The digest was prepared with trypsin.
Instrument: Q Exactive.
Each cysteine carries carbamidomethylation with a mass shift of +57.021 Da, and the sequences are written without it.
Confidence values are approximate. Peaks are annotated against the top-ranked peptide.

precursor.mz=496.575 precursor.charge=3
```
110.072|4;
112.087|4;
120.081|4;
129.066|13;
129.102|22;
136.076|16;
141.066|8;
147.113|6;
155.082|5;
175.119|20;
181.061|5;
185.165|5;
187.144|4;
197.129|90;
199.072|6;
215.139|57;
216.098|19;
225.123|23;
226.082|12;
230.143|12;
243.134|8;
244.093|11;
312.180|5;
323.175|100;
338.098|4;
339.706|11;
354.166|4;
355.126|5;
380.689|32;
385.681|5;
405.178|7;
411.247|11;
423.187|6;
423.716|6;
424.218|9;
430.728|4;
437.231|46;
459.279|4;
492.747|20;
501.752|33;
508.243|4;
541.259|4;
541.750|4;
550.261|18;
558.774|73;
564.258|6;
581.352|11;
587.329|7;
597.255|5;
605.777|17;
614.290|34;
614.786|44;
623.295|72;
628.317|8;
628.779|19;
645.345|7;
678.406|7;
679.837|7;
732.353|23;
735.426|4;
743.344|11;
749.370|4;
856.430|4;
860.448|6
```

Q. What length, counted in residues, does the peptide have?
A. Residues: 12.

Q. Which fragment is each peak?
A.
mz,ion
175.119,y(1)
459.279,y(3)
230.143,y(3)²⁺
645.345,y(5)
323.175,y(5)²⁺
380.689,y(6)²⁺
437.231,y(7)²⁺
501.752,y(8)²⁺
558.774,y(9)²⁺
623.295,y(10)²⁺
679.837,y(11)²⁺
243.134,b(2)
628.317,y(5)-NH3
743.344,y(6)-NH3
856.430,y(7)-NH3
492.747,y(8)-H2O²⁺
550.261,y(9)-NH3²⁺
614.290,y(10)-H2O²⁺
614.786,y(10)-NH3²⁺
225.123,b(2)-H2O
354.166,b(3)-H2O
597.255,b(5)-H2O
215.139,a(2)
216.098,int EN-CO
226.082,int EN-H2O
244.093,int EN
112.087,imm R-NH3

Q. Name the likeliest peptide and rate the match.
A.
* ELENELDGEQRR [confident]

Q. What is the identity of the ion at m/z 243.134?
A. m/z 243.134, ion b(2), the first 2 residues (EL), charge 1+.